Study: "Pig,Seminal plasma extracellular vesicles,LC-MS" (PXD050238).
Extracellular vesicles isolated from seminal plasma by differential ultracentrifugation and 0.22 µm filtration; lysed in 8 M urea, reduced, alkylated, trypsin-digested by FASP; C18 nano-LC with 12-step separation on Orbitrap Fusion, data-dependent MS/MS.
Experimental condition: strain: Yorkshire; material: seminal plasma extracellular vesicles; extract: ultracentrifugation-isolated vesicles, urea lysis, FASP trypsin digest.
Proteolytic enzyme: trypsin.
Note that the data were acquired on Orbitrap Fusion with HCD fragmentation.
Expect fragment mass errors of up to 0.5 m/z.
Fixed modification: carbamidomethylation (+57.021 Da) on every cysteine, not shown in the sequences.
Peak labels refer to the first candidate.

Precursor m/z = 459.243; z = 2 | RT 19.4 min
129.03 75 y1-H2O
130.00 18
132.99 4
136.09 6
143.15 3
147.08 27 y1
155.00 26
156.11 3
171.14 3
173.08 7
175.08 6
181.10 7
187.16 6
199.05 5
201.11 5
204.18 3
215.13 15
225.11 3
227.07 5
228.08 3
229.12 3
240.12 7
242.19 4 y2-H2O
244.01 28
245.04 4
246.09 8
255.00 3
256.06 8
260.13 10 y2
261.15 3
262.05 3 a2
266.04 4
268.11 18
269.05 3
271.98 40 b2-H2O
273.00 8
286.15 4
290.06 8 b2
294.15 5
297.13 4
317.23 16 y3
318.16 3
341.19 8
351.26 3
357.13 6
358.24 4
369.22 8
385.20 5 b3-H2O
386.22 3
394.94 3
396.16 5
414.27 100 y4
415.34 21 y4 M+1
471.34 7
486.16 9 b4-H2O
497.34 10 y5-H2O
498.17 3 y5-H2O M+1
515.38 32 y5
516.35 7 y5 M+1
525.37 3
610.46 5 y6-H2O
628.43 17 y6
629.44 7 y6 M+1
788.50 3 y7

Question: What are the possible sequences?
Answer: ECITPGIK, very high, 99%

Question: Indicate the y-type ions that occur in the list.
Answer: y1, y2, y3, y4, y5, y6 and y7.

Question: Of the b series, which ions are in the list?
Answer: b2.